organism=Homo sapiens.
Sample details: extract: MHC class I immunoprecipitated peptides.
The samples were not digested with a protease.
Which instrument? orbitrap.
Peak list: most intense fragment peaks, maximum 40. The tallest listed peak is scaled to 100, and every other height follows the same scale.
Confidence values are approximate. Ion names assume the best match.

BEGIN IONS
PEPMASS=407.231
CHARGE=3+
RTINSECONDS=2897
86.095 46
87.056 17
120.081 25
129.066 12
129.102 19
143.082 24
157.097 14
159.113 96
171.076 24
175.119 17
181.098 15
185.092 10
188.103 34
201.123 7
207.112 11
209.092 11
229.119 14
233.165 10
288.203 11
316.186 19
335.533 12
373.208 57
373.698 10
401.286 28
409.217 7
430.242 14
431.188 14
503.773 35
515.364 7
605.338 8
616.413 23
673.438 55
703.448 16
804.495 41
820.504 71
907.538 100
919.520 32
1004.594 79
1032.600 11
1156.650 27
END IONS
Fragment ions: 86.095 = L/I immonium | 87.056 = a1 | 120.081 = F immonium | 157.097 = internal-PS-CO | 175.119 = y1 | 185.092 = internal-PS | 188.103 = a2 | 288.203 = y2 | 335.533 = y9³⁺ | 401.286 = y3 | 616.413 = y5 | 673.438 = y6 | 820.504 = y7 | 907.538 = y8 | 1004.594 = y9
Proposed peptide: NTPSFGSKIIR
Estimated confidence: 99%
PTMs: none; Elemental formula: C54H90N16O16; Monoisotopic mass: 1218.6721 Da; Backbone bonds with an ion: 8 of 10; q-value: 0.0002; Protein match: DNA polymerase delta subunit 2 (POLD2, P49005); Species: Homo sapiens; Order not fixed by the main ion series: N1-T2, S7-K8
Likely interfering peptide: SVIDTSTIVRK (3+, m/z 406.91): 515.364 = y4 | 703.448 = y6 | 804.495 = y7 | 919.520 = y8 | 1032.600 = y9